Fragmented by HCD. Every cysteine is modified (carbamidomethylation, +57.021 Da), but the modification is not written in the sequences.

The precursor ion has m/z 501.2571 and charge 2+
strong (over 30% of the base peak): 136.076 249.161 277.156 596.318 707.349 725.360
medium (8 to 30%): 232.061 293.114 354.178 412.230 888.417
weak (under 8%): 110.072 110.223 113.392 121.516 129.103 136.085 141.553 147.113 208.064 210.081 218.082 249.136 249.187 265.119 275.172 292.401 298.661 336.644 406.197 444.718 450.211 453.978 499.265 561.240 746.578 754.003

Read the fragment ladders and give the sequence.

Precursor (2+) at m/z 501.2571: neutral mass 1000.500 Da.

y ladder from the C-terminus, baseline water + proton = 19.018:
y1 147.113: +128.095 = K
y ion 275.172: +128.059 = a gap that fits Q, or A + G (order open)
y ion 412.230: +137.058 = H
y ion 499.265: +87.035 = S
y ion 596.318: +97.053 = P
y ion 725.360: +129.042 = E
y ion 888.417: +163.057 = Y
Interval from the last y ion to the full peptide (MH+): 113.09 = L/I

For the b series, read from the N-terminus and start from a proton (1.007):
b2 277.156: +276.149 = a gap that fits L/I + Y (order open)
b3 406.197: +129.041 = E

Combined: LYEPSH<128.059>K. These steps give only the mass of each gap. Read L as L or I.

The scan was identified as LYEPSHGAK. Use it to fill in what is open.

128.059 Da is GA, whose residues add up to 128.059.
Whole peptide: calculated 1000.498 Da, measured 1000.500.

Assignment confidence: very strong, 99%
Ion assignments: 110.072: Imm-H, 129.103: y1-H2O, 136.076: Imm-Y, 147.113: y1, 249.161: a2, 265.119: internal YE-CO, 275.172: y3, 277.156: b2, 293.114: internal YE, 298.661: y6++, 354.178: y7-H2O++, 406.197: b3, 412.230: y4, 444.718: y8++, 450.211: internal PSHGA, 499.265: y5, 596.318: y6, 707.349: y7-H2O, 725.360: y7, 888.417: y8